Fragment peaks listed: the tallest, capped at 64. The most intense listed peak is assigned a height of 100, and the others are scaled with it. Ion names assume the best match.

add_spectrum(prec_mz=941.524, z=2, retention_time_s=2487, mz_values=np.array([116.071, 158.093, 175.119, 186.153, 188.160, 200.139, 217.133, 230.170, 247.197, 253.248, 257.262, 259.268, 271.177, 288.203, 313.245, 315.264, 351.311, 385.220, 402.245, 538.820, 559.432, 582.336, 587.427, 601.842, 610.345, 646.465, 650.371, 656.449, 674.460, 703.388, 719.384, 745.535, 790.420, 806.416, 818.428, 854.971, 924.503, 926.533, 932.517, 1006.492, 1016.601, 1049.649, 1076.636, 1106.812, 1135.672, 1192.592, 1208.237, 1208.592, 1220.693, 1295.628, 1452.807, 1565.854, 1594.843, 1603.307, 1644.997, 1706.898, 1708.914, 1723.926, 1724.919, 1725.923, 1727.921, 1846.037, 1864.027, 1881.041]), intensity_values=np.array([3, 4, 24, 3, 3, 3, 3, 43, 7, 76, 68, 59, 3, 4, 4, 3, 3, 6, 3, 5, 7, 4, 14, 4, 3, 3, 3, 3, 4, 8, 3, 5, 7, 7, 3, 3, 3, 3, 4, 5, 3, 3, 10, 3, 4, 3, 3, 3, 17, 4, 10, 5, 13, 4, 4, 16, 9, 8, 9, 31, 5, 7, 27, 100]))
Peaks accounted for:
175.12	y1 +R
288.20	y2 +L
402.25	y3 +N
719.38	y6 +GP(+15.99)F
806.42	y7 +S
1208.59	y11
1295.63	y12 +S
587.43	b1 +(+229.16)-K(+229.16)
674.46	b2 +S
1076.64	b6
538.82	b6^2
582.34	b7^2 +S
1220.69	b8 +G
1594.84	b11 +P(+15.99)FN
158.09	y1-17
271.18	y2-17
385.22	y3-17
656.45	b2-18
601.84	b8-18^2
559.43	a1
646.47	a2
745.54	a3
932.52	precursor-18^2
230.17	intact tag
Possible sequences: {"(+229.16)-K(+229.16)SVSSESGP(+15.99)FNLR": 0.75}
Observed mass: 1881.033 Da

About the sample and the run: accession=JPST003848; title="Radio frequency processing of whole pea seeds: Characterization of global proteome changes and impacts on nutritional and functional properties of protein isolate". The sample was prepared from Lathyrus oleraceus subsp. oleraceus. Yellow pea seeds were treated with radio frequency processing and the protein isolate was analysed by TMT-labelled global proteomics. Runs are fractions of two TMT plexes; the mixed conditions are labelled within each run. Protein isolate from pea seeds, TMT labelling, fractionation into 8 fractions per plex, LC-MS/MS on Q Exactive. Proteins were digested with trypsin. Instrument = Q Exactive.